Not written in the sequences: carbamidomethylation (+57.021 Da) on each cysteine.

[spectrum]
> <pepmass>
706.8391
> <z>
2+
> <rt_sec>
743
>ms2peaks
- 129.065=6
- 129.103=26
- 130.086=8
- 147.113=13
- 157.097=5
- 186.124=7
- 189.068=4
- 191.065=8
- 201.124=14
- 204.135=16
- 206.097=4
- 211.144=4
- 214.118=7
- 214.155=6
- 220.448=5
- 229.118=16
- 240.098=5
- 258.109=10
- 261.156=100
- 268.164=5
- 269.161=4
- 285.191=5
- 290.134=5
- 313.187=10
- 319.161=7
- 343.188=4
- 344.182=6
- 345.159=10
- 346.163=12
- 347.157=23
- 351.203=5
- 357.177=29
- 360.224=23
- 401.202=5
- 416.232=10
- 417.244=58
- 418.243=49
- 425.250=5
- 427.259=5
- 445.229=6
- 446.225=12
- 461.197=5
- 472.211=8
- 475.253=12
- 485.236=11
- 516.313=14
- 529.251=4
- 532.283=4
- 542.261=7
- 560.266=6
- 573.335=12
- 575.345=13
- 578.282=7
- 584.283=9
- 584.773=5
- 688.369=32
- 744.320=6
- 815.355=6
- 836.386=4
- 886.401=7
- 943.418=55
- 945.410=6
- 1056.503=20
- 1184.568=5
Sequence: VEQIGAACHTGNR 0.99
Theoretical neutral mass: 1411.6626 Da
Precursor mass error: +0.7 ppm
Share of listed intensity explained: 23%
Bonds covered: 7 of 12
Matched peaks: 201.124 a2+, 229.118 b2+, 313.187 int(IGAA), 357.177 b3+, 472.211 y9++, 584.283 y5+, 744.320 y6+, 815.355 y7+, 886.401 y8+, 943.418 y9+, 1056.503 y10+, 1184.568 y11+

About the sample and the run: Sample conditions: organism: Clostridium kluyveri-dominated enrichment culture; material: cell pellet; medium: mineral medium. Digestion enzyme: trypsin. Precursors were fragmented using HCD; instrument: Q Exactive.